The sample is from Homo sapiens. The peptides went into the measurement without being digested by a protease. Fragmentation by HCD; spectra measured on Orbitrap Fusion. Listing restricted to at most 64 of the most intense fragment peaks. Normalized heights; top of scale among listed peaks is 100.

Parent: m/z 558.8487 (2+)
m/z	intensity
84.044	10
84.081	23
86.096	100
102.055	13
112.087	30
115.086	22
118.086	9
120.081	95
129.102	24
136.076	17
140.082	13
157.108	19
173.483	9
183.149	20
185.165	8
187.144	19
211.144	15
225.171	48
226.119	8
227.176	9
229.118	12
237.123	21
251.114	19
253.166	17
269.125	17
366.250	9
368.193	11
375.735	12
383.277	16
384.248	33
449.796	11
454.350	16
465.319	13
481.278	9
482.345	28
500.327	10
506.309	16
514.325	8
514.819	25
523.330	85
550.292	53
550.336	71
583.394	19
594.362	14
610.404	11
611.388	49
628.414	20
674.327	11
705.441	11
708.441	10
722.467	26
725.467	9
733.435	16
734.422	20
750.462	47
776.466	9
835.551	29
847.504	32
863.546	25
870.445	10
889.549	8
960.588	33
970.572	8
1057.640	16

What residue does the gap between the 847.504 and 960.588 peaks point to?
The gap comes to 113.084. The residue that fits is leucine or isoleucine (L/I), residue mass 113.084.

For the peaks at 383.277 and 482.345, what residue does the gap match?
Between the peaks lies a gap of 99.068, matching valine (V), for which the residue mass is 99.068.

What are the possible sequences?
RLLVERIFA [secure, 99%]

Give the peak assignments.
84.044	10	immonium E-18
84.081	23	n/a
86.096	100	immonium L/I
102.055	13	immonium E
112.087	30	immonium R-17
115.086	22	n/a
118.086	9	n/a
120.081	95	immonium F
129.102	24	n/a
136.076	17	n/a
140.082	13	n/a
157.108	19	n/a
173.483	9	n/a
183.149	20	n/a
185.165	8	n/a
187.144	19	n/a
211.144	15	n/a
225.171	48	n/a
226.119	8	n/a
227.176	9	internal-LL
229.118	12	internal-VE
237.123	21	y2
251.114	19	n/a
253.166	17	b2-17
269.125	17	n/a
366.250	9	b3-17
368.193	11	n/a
375.735	12	b6-17^2+
383.277	16	b3
384.248	33	b6^2+
449.796	11	n/a
454.350	16	a4
465.319	13	b4-17
481.278	9	n/a
482.345	28	b4
500.327	10	n/a
506.309	16	y4
514.325	8	b8^2+
514.819	25	n/a
523.330	85	n/a
550.292	53	n/a
550.336	71	prec-17^2+
583.394	19	a5
594.362	14	b5-17
610.404	11	n/a
611.388	49	b5
628.414	20	n/a
674.327	11	n/a
705.441	11	n/a
708.441	10	n/a
722.467	26	n/a
725.467	9	n/a
733.435	16	n/a
734.422	20	y6
750.462	47	b6-17
776.466	9	n/a
835.551	29	n/a
847.504	32	y7
863.546	25	b7-17
870.445	10	n/a
889.549	8	n/a
960.588	33	y8
970.572	8	n/a
1057.640	16	n/a

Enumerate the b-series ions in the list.
b3, b4, b5, b6 and b8.

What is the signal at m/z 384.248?
m/z 384.248 is b6^2+: the first 6 residues (RLLVER), charge 2+.

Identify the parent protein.
Sister chromatid cohesion protein PDS5 homolog B (PDS5B, Q9NTI5), residues 452 to 460.

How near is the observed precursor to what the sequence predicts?
Calculation gives m/z 558.8480, hence an error of +1.2 ppm.